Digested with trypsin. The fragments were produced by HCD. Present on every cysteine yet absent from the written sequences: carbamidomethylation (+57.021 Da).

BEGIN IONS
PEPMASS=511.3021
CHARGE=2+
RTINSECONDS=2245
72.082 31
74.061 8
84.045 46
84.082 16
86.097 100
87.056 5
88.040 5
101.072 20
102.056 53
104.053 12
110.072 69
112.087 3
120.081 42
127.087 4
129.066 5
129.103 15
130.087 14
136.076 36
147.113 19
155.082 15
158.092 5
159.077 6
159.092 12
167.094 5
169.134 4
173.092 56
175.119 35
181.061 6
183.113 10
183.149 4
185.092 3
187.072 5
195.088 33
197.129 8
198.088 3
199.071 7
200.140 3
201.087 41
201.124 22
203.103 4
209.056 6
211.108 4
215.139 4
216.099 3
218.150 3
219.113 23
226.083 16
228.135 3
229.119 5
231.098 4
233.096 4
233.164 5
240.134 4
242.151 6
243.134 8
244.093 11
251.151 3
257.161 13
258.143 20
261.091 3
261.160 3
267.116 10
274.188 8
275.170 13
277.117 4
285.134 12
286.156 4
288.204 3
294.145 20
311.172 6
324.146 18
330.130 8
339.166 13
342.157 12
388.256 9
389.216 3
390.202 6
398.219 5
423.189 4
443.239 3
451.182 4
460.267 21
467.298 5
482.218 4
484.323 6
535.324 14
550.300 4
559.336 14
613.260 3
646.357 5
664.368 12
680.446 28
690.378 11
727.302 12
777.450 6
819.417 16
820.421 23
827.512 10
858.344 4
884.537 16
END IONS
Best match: HGFPVPVLR
Est. probability: 99%
Chemical formula: C49H76N14O10; Theoretical neutral mass: 1020.5869 Da; Mass error: +2.7 ppm; Backbone bonds with an ion: 6 of 8; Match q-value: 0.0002; Measured neutral mass: 1020.590 Da; Order not fixed by the main ion series: P4-V5, P6-V7
Matched peaks: 175.12 y1; 288.20 y2; 484.32 y4; 680.45 y6; 827.51 y7; 884.54 y8; 195.09 b2; 342.16 b3; 158.09 y1-NH3; 467.30 y4-NH3; 324.15 b3-H2O; 167.09 a2; 72.08 immonium V; 86.10 immonium L/I; 110.07 immonium H; 112.09 immonium R-NH3; 120.08 immonium F
Likely interfering peptide: YMNMFCR (2+, m/z 511.21): 482.22 y3; 613.26 y4; 727.30 y5; 858.34 y6